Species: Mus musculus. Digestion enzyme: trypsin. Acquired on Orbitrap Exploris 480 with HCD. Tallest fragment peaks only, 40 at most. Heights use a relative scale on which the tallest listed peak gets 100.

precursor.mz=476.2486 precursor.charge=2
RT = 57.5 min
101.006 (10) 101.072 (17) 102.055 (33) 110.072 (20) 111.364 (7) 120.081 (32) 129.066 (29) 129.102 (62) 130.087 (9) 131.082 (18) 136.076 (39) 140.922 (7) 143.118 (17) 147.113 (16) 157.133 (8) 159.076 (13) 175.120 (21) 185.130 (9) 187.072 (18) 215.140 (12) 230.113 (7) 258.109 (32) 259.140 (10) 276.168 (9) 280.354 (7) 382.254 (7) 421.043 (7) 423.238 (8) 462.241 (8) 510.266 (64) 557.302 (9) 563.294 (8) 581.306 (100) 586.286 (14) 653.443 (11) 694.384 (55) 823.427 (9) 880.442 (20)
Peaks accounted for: 175.120 is y1 | 276.168 is y2 | 423.238 is y3 | 510.266 is y4 | 581.306 is y5 | 694.384 is y6 | 823.427 is y7 | 880.442 is y8 | 129.066 is b2 | 258.109 is b3 | 259.140 is y2-NH3 | 563.294 is y5-H2O | 101.072 is a2 | 230.113 is a3 | 131.082 is internal AS-CO | 157.133 is internal LA-CO | 159.076 is internal AS | 185.130 is internal LA | 187.072 is internal GE | 102.055 is imm(E) | 120.081 is imm(F)
Peptide candidates:
  AGELASFTR (prob. 99%)
Modifications: none; Formula: C41H66N12O14; Explained intensity: 66%; Cleavages seen: 8 of 8